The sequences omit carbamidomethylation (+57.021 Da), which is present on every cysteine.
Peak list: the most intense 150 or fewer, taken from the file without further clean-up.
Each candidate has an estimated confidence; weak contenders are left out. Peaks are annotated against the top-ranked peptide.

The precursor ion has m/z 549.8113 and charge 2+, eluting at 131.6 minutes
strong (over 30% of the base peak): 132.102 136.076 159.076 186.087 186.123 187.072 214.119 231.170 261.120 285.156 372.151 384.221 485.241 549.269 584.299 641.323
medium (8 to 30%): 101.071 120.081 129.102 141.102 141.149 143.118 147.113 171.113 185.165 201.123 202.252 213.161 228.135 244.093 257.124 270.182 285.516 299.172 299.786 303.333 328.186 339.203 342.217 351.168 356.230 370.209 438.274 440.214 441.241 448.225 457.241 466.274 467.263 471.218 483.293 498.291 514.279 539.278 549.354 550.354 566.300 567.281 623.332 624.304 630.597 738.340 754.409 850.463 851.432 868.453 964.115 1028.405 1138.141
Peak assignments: 132.102 -> y1, 231.170 -> y2, 187.072 -> b2, 244.093 -> b3, 372.151 -> b4, 584.299 -> b6, 641.323 -> b7, 754.409 -> b8, 868.453 -> b9, 213.161 -> y2-H2O, 328.186 -> y3-NH3, 498.291 -> y5-NH3, 567.281 -> b6-NH3, 624.304 -> b7-NH3, 851.432 -> b9-NH3, 159.076 -> a2, 257.124 -> int(AGQ), 270.182 -> int(IVG), 285.156 -> int(GLN), 299.172 -> int(GQI), 370.209 -> int(AGQI), 384.221 -> int(VGLN), 101.071 -> Imm-Q
Hits:
1. DAGQIVGLNVL: 99%
Elemental formula: C48H83N13O16 | Theoretical neutral mass: 1097.6081 Da | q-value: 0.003 | Observed mass: 1097.608 Da

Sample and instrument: Proteolytic enzyme: trypsin. Ion dissociation was performed by HCD.